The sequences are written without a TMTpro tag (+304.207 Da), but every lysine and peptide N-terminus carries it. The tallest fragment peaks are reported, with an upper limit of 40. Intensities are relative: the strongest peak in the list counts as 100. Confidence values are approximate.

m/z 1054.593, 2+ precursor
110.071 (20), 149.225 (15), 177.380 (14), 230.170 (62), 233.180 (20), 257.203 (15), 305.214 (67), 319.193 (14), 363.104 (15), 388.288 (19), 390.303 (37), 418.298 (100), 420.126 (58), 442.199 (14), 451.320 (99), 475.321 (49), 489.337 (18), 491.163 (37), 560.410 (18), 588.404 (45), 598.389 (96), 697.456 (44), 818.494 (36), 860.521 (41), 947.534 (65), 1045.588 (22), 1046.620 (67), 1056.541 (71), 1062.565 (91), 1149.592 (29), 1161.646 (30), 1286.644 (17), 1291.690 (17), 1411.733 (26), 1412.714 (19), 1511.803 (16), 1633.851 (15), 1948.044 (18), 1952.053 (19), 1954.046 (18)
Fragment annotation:
305.214 tag ion
390.303 a1
418.298 b1
451.320 y1
475.321 b2
560.410 a3
588.404 b3
598.389 y2
697.456 y3
818.494 b5
860.521 y4
947.534 b6
1045.588 p-H2O 2+
1046.620 y6
1062.565 b7
1149.592 b8
1161.646 y7
1411.733 b10
1633.851 y11
Assignment: LGLTEEDSVYVFK (0.99)
Theoretical neutral mass: 2107.1698 Da
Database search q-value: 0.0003
Species: Mus musculus
Neutral mass: 2107.171 Da
Order taken from the database: T4-E5

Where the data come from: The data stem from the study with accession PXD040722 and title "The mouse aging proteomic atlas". Sample species: Mus musculus. Sample conditions: strain: C57BL/6J; genotype: wild type; mixed in run: ages 6, 15, 24 and 30 months. Proteins were subjected to digestion with trypsin. The measurements were made on Orbitrap Fusion Lumos.